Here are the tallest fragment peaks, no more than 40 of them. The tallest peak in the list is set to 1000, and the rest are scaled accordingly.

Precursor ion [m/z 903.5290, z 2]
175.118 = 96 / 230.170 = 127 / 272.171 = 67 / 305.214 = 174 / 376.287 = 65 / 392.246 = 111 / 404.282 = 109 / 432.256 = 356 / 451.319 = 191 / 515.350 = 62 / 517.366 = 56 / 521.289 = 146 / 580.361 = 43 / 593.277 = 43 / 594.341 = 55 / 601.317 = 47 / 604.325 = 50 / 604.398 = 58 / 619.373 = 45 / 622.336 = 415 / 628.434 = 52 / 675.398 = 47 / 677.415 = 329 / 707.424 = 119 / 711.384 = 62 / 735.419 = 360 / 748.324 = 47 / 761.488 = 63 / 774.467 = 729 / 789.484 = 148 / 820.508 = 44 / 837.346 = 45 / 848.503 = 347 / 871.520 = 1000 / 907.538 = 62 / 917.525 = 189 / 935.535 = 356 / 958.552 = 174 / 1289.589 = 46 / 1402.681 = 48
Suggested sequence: [TMTpro]-SETILSPPPEK[TMTpro]
Match probability: 0.99
Other possibilities: -
PTMs: a TMTpro tag on the N-terminus and a TMTpro tag on K11
Error: +0.2 ppm
Bonds covered: 10 of 10
Species: Mus musculus
Stretches of unproven order: none
Peaks accounted for: 305.214: tag ion, 392.246: b1, 451.319: y1, 521.289: b2, 580.361: y2, 594.341: a3, 604.325: b3-H2O, 622.336: b3, 677.415: y3, 707.424: a4, 735.419: b4, 774.467: y4, 820.508: a5, 848.503: b5, 871.520: y5, 907.538: a6, 917.525: b6-H2O, 935.535: b6, 958.552: y6

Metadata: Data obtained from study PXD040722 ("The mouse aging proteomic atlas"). Organism: Mus musculus. Conditions of this sample: strain: C57BL/6J; genotype: wild type; mixed in run: ages 6, 15, 24 and 30 months. Protease used: trypsin. Acquired on Orbitrap Fusion Lumos.